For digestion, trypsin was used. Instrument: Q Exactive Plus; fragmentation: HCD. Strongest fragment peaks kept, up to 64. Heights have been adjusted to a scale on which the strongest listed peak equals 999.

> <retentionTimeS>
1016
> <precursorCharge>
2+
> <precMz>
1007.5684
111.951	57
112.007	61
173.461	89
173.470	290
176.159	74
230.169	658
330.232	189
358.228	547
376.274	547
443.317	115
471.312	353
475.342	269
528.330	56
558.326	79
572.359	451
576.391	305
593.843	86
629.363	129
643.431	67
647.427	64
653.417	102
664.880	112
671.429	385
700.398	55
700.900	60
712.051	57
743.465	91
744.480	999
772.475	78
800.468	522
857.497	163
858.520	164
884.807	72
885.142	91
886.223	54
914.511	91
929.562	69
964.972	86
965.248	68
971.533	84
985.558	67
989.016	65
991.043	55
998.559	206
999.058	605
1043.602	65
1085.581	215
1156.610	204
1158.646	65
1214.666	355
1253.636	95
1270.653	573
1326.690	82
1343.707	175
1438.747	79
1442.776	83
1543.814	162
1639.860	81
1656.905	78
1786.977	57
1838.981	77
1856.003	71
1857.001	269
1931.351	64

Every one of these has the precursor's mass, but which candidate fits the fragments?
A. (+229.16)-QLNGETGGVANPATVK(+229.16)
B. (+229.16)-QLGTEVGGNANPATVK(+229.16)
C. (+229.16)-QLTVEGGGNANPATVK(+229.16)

Answer C: (+229.16)-QLTVEGGGNANPATVK(+229.16). Matching b and y ions: 15 for A, 20 for B and 25 for C.

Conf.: 99%
Peak assignments: y1 (376.274), y2 (475.342), y3 (576.391), y4 (647.427), y5 (744.480), y6 (858.520), y7 (929.562), y8 (1043.602), y11 (1214.666), y12 (1343.707), y13 (1442.776), y14 (1543.814), y15 (1656.905), b1 (358.228), b2 (471.312), b3 (572.359), b4 (671.429), b5 (800.468), b6 (857.497), b7 (914.511), b8 (971.533), b9 (1085.581), b10 (1156.610), b11 (1270.653), b13 (1438.747), y12-NH3 (1326.690), b4-H2O (653.417), b11-NH3 (1253.636), a1 (330.232), a2 (443.317), a4 (643.431), a5 (772.475), precursor-H2O(2+) (998.559), precursor-NH3(2+) (999.058), whole tag (230.169)